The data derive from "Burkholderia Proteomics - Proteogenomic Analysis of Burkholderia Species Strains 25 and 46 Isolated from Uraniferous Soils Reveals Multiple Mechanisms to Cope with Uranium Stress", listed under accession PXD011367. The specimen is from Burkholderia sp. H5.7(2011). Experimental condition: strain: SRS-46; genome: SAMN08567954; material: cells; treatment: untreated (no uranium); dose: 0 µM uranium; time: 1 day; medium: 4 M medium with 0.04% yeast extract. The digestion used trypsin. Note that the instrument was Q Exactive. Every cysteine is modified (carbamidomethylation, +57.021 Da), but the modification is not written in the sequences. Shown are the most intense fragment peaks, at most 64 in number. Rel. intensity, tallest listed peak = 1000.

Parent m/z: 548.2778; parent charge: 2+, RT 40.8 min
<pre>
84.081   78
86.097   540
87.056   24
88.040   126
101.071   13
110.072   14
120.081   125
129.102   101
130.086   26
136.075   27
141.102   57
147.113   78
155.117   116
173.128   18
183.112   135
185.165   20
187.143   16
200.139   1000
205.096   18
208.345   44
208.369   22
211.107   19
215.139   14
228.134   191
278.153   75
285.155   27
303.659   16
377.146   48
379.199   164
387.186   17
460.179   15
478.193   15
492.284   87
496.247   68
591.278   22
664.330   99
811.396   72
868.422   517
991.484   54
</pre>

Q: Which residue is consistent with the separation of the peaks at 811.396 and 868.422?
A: Gap 57.026: glycine (G), residue mass 57.021.

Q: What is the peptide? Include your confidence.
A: NIGFGDITMK
Confidence: secure, 99%

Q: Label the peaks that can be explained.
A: {"a2": 200.139, "Imm-L/I": 86.097, "y8": 868.422, "b2": 228.134, "y3": 379.199, "Imm-D": 88.040, "Imm-F": 120.081, "y1-H2O": 129.102, "y6": 664.330, "y4": 492.284, "y1": 147.113, "Imm-K-NH3": 84.081, "y2": 278.153, "y7": 811.396, "int. GFGD": 377.146, "b3": 285.155, "y1-NH3": 130.086, "a1": 87.056, "b2-NH3": 211.107, "int. GF": 205.096, "int. GDIT": 387.186, "int. IT-CO": 187.143, "int. IT": 215.139}

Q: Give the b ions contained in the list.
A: b2 and b3.

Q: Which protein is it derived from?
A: Succinate dehydrogenase cytochrome b556 subunit (WS90_27140, A0A081VIG8, Burkholderia cepacia), residues 14 to 23; number of other genes with the same peptide: 6.

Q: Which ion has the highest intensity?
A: The signal at m/z 200.139 is annotated a2: the first 2 residues (NI), charge 1+, minus CO.